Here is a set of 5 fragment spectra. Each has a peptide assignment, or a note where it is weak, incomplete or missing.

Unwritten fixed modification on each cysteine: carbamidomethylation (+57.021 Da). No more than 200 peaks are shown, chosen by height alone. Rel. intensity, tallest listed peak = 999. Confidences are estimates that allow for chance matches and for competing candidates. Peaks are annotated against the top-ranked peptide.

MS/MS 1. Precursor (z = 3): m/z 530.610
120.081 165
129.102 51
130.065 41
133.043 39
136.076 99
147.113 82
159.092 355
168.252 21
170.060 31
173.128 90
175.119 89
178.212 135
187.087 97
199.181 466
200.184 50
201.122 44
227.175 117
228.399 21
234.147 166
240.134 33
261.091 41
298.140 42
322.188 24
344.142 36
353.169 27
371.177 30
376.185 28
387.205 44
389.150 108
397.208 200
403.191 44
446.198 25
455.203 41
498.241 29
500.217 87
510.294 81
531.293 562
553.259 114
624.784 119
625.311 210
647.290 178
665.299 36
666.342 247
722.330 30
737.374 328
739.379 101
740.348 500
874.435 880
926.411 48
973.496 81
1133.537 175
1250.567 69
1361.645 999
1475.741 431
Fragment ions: F immonium at 120.081, C(cam) immonium at 133.043, y1 at 175.119, a2 at 199.181, a2 M+1 at 200.184, b2 at 227.175, y2 at 322.188, LDC internal at 389.150, y4 at 553.259, y10++ at 624.784, y5 at 666.342, y6 at 737.374, y7 at 874.435, y8 at 973.496, y9 at 1133.537, y11 at 1361.645
Candidate sequences:
  IILDCVHAICAFR at M+2 | 99%
Calculated mass: 1586.8061 Da; Explained intensity: 49%; Protein match: EIF-2-alpha kinase activator GCN1 (LOC113504678, A0A7E5WRW0); Stretches of unproven order: C10-A11

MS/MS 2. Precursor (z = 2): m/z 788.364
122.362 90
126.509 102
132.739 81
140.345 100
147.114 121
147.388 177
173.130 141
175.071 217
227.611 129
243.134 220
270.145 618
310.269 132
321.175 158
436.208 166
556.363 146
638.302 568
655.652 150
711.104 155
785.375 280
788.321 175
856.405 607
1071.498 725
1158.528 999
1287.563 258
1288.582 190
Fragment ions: y1 at 147.114, b2 at 175.071, LE internal at 243.134, b3-H2O at 270.145, y3 at 321.175, y4 at 436.208, y6 at 638.302, y7 at 785.375, y8 at 856.405, y10 at 1071.498, y11 at 1158.528, y12 at 1287.563
Candidate sequences:
  SSLESSQAFTTDSSK at M+1 | 99%
Calculated mass: 1573.7108 Da; Explained intensity: 74%; Protein match: Uncharacterized protein LOC113493999 (LOC113493999, A0A7E5VI73); Stretches of unproven order: S6-Q7

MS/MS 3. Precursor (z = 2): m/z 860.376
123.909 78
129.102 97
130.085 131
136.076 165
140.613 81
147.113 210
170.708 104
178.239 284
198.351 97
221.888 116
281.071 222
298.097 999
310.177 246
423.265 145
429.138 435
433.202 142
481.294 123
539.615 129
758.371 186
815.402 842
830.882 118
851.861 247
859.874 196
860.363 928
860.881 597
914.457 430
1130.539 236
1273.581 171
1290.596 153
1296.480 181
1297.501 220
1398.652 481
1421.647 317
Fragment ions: y1-H2O at 129.102, y1-NH3 at 130.085, Y immonium at 136.076, y1 at 147.113, b2 at 298.097, y2 at 310.177, y3 at 423.265, b3 at 429.138, y6 at 758.371, prec++ at 859.874, y10-NH3 at 1273.581, y10 at 1290.596, b10 at 1296.480, y11 at 1421.647
Candidate sequences:
  CHMQQEFYGDIYK at M+1 | 90%
Calculated mass: 1717.7229 Da; Explained intensity: 40%; Stretches of unproven order: C1-H2, Q4-F7, Y8-D10

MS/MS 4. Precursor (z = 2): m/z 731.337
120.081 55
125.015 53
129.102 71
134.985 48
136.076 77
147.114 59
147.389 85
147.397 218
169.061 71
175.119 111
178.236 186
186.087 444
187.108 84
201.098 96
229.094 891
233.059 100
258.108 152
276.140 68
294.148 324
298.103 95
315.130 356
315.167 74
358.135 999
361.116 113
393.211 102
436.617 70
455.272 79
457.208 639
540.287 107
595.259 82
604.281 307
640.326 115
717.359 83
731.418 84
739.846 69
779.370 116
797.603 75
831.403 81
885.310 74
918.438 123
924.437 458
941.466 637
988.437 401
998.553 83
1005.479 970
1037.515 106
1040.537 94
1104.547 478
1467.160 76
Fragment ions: F immonium at 120.081, y1-H2O at 129.102, Y immonium at 136.076, y1 at 147.114, VS internal at 187.108, a2 at 201.098, b2 at 229.094, QE internal at 258.108, y2-H2O at 276.140, y2 at 294.148, SNI internal at 315.167, b3 at 358.135, y3-CH4SO at 393.211, b4 at 457.208, y4-CH4SO at 540.287, y4 at 604.281, y5 at 717.359, y6 at 831.403, y7 at 918.438, b9-NH3 at 988.437, b9 at 1005.479, y9-CH4SO at 1040.537, y9 at 1104.547
Candidate sequences:
  (carb)-GQEVSSNIFYM(ox)K | 85%
Calculated mass: 1460.6606 Da; Explained intensity: 61%; Stretches of unproven order: G1-Q2

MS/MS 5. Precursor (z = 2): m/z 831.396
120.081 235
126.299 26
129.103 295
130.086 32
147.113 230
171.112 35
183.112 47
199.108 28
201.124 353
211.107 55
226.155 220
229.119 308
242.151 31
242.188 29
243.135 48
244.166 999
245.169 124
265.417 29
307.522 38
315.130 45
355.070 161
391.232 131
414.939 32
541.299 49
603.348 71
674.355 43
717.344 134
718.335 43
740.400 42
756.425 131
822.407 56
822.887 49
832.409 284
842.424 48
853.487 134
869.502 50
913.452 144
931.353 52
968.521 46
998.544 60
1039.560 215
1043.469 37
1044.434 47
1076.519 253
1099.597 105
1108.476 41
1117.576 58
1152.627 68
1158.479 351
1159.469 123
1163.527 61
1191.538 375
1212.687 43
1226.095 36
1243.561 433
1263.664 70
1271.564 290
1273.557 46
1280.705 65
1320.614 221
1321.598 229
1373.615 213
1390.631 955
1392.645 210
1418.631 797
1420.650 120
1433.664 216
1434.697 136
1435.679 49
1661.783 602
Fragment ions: none
Candidate sequences: unknown

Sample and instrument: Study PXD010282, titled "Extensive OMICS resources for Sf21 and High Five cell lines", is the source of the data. The study covers Spodoptera frugiperda and Trichoplusia ni. The proteins had been digested by trypsin. The software merged each recognised isotope cluster into one peak at charge 1.